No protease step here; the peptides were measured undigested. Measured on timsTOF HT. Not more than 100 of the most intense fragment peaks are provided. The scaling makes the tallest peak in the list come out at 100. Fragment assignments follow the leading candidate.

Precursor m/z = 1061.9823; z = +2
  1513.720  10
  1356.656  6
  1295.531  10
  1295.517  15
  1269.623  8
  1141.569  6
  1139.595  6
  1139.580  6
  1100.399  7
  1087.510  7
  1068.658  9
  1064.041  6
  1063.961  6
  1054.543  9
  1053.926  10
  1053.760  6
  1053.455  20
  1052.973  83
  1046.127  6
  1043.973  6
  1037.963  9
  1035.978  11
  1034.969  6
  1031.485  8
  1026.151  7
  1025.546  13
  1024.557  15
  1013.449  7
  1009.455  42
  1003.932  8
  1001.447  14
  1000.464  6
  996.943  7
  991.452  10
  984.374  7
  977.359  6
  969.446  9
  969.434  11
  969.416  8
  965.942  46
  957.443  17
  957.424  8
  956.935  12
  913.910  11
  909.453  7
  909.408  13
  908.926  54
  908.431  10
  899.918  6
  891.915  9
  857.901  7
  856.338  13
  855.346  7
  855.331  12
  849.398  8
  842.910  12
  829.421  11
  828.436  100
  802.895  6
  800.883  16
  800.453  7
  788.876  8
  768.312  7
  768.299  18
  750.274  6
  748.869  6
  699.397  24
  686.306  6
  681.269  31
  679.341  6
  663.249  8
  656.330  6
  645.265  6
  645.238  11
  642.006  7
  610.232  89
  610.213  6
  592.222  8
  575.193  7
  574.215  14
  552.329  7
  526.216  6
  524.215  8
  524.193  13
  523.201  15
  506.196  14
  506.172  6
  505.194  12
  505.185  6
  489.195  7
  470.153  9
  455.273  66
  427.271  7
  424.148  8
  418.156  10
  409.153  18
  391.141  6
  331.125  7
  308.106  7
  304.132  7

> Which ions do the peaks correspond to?
308.106  y3
331.125  int NTD
391.141  y4-H2O
409.153  y4
418.156  int SNTD
455.273  b4
505.185  y5-H2O
506.172  y5-NH3
523.201  y5
552.329  b5
592.222  y6-H2O
610.232  y6
663.249  y7-H2O
681.269  y7
699.397  b6
768.299  y8
800.883  b15++
828.436  b7
849.398  b16-NH3++
855.331  y9
857.901  b16++
899.918  b17-NH3++
908.431  b17++
956.935  b18-H2O++
957.424  b18-NH3++
957.443  b18-H2O++ iso1
965.942  b18++
969.434  y18++
984.374  y10
1000.464  b19-H2O++
1009.455  b19++
1024.557  b9
1052.973  precursor-H2O++
1053.455  precursor-NH3++
1139.580  b10
1295.517  y13
1513.720  b14

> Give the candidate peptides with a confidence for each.
ANLRPFEPVDESSASNTDSS, near certain

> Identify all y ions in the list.
y3, y4, y5, y6, y7, y8, y9, y10, y13 and y18.

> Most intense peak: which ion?
The m/z 828.436 peak is b7, meaning the first 7 residues (ANLRPFE), charge 1+.